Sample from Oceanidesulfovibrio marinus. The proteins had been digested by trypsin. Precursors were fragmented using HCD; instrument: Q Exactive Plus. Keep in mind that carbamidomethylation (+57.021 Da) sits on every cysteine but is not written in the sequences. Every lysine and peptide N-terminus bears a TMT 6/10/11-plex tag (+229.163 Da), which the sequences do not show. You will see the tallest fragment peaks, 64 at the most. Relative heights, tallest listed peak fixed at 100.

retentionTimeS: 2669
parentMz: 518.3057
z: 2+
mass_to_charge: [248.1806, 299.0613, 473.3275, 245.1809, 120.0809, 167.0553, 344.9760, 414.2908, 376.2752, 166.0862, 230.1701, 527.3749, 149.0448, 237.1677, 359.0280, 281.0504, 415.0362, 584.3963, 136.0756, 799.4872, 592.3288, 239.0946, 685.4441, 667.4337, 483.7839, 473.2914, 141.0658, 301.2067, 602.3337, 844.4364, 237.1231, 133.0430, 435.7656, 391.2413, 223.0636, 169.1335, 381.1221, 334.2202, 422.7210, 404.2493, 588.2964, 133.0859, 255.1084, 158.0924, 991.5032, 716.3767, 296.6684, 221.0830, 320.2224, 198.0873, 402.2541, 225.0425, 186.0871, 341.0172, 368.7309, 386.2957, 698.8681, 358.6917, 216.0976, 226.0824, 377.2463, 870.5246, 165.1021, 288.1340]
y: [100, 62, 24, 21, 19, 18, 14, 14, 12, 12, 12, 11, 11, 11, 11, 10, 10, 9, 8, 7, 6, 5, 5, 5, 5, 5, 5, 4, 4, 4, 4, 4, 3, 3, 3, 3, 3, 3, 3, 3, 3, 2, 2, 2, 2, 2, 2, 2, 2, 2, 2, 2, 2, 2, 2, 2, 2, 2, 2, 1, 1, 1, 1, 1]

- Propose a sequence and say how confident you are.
  AIIGTNAF 0.99

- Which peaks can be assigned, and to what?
  120.0809: Imm-F | 166.0862: y1+ | 230.1701: cleaved tag | 237.1231: y2+ | 301.2067: b1+ | 386.2957: a2+ | 414.2908: b2+ | 527.3749: b3+ | 584.3963: b4+ | 667.4337: b5-H2O+ | 685.4441: b5+ | 799.4872: b6+ | 870.5246: b7+